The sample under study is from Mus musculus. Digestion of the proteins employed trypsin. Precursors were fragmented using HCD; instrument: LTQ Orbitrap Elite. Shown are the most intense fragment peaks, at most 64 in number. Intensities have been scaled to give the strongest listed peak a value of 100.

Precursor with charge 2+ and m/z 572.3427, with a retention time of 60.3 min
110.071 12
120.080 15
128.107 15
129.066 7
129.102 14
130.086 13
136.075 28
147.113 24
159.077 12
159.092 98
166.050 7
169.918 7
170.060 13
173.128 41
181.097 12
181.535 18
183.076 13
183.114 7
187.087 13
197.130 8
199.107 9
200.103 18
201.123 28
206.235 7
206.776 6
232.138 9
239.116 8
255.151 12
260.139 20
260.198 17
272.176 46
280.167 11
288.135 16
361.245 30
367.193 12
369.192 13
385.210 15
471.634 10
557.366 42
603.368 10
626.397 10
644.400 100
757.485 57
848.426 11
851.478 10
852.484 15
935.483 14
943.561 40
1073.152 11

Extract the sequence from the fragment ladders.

The precursor has m/z 572.3427 and charge 2+, which gives a neutral mass of 1142.671 Da.

Stepping through the y ions from the C-terminus, beginning from water plus a proton (19.018):
y1 147.113: +128.095 = K
y2 260.198: +113.085 = L/I
y3 361.245: +101.047 = T
y5 557.366: +196.121 = maybe P + V; order not shown
y6 644.400: +87.034 = S
y7 757.485: +113.085 = L/I
y8 943.561: +186.076 = W
Subtracting the last y ion from MH+: 200.12 = maybe L/I + S, or T + V; order not shown

From these steps alone: [gap 200.12]WLS[gap 196.121]TLK. Read L as L or I.

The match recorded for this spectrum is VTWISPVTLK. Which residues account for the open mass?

Gap 200.12 -> VT (200.116)
Gap 196.121 -> PV (196.121)
The whole peptide comes to 1142.670 Da, against 1142.671 measured.

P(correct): 0.99
Explained peaks: {"644.400": "y6", "159.092": "Imm-W", "757.485": "y7", "557.366": "y5", "173.128": "a2", "943.561": "y8", "361.245": "y3", "201.123": "b2", "147.113": "y1", "260.139": "int. TW-28", "260.198": "y2", "288.135": "int. TW", "385.210": "int. SPVT", "129.102": "y1-18", "369.192": "b3-18", "130.086": "y1-17", "197.130": "int. PV", "183.114": "b2-18"}